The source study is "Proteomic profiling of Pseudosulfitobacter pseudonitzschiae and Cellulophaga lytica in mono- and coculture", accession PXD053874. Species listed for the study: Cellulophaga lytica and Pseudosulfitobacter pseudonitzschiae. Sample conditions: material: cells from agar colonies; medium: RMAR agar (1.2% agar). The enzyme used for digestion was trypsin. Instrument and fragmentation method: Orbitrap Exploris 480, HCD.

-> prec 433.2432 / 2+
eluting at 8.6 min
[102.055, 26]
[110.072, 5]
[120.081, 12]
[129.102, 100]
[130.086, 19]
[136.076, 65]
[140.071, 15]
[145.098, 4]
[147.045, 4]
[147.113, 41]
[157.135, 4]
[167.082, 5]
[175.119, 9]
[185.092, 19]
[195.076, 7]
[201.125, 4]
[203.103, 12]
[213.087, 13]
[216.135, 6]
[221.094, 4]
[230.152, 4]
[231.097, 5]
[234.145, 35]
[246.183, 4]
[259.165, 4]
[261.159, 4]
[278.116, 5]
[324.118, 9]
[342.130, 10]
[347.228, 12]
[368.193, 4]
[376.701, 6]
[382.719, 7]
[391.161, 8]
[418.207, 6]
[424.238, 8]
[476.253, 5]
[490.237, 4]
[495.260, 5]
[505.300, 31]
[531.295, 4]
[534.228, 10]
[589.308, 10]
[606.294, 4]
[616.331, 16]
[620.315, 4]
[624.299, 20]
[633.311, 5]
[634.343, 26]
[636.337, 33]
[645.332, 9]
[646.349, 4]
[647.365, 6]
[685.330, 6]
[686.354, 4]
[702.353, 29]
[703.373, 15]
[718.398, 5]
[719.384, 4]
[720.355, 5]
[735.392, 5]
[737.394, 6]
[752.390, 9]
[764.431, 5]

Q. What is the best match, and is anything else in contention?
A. TKNEFVK [90%]

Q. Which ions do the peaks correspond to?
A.
| m/z | ion |
|---|---|
| 102.055 | imm E |
| 120.081 | imm F |
| 129.102 | y1-H2O |
| 130.086 | y1-NH3 |
| 147.113 | y1 |
| 230.152 | b2 |
| 246.183 | y2 |
| 382.719 | y6^2+ |
| 391.161 | internal NEF |
| 424.238 | p-H2O^2+ |
| 620.315 | b5 |
| 636.337 | y5 |
| 702.353 | b6-NH3 |
| 719.384 | b6 |
| 764.431 | y6 |

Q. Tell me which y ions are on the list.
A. y1, y2, y5 and y6.

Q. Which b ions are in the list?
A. b2, b5 and b6.

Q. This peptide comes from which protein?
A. DUF1835 domain-containing protein (Celly_2925, F0RC78, Cellulophaga lytica), residues 224 to 230.

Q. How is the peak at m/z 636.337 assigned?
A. The identity of the m/z 636.337 peak is y5: the last 5 residues (NEFVK), charge 1+.